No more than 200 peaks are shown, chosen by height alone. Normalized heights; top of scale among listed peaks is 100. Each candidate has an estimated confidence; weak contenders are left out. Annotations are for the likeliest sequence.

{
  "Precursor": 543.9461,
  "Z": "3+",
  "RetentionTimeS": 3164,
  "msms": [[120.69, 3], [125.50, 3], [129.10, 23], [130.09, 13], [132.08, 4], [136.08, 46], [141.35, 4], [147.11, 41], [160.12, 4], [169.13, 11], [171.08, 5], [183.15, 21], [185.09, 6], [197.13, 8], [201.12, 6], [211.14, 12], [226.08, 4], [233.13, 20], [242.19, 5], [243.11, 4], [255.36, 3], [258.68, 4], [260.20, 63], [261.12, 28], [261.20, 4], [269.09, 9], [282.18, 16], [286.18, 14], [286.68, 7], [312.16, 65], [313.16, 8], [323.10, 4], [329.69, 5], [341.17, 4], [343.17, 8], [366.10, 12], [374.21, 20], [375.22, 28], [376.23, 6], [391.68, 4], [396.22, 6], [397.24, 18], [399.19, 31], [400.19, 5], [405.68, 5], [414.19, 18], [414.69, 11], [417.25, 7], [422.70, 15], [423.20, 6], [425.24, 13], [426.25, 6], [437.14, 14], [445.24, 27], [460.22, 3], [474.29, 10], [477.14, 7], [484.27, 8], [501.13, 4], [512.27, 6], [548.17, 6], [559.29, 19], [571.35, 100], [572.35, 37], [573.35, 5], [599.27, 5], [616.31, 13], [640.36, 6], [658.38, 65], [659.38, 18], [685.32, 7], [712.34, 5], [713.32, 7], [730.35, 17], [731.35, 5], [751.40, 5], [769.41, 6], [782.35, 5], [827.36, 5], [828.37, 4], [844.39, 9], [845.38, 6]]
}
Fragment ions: 147.11: y1 +K; 260.20: y2 +I; 375.22: y3 +D; 474.29: y4 +V; 571.35: y5 +P; 286.18: y5++; 658.38: y6 +S; 329.69: y6++; 261.12: b2 +YP; 374.21: b3 +I; 445.24: b4 +A; 559.29: b5 +N; 616.31: b6 +G; 730.35: b7 +N; 844.39: b8 +N; 129.10: y1-H2O; 130.09: y1-NH3; 242.19: y2-H2O; 640.36: y6-H2O; 769.41: y7-NH3; 712.34: b7-H2O; 713.32: b7-NH3; 827.36: b8-NH3; 233.13: a2; 417.25: a4; 169.13: int PV-CO; 183.15: int PI-CO; 185.09: int SP; 197.13: int PV; 211.14: int PI; 282.18: int PIA; 312.16: int PVD; 399.19: int SPVD; 425.24: int PVDI; 136.08: imm(Y); 261.20: y2 13C; 286.68: y5++ 13C; 313.16: int PVD 13C; 376.23: y3 13C; 400.19: int SPVD 13C; 572.35: y5 13C; 573.35: y5 13C2; 659.38: y6 13C; 731.35: b7 13C; 828.37: b8-NH3 13C
Sequence: YPIANGNNQSPVDIK
Match probability: 0.90
Not ruled out: PYIANGNNQSPVDIK [0.05]
These differ by one swap of neighbours.
Modifications: none | Molecular formula: C71H112N20O24 | Monoisotopic mass: 1628.8158 Da | Precursor mass error: +0.4 ppm | Explained intensity: 78% | Bond coverage: 13 of 14 | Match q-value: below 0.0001 | Source protein: Carbonic anhydrase 1 (CA1, P00915) | Residues: 21-35 | Species: Homo sapiens | Cleavage: one end was not made by the enzyme

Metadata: The origin of the sample is Homo sapiens. Conditions of this sample: material: L-PRF conditioned medium; extract: conditioned medium, 3 kDa ultrafiltration. Enzyme: trypsin. Data were collected with HCD fragmentation on LTQ Orbitrap Elite.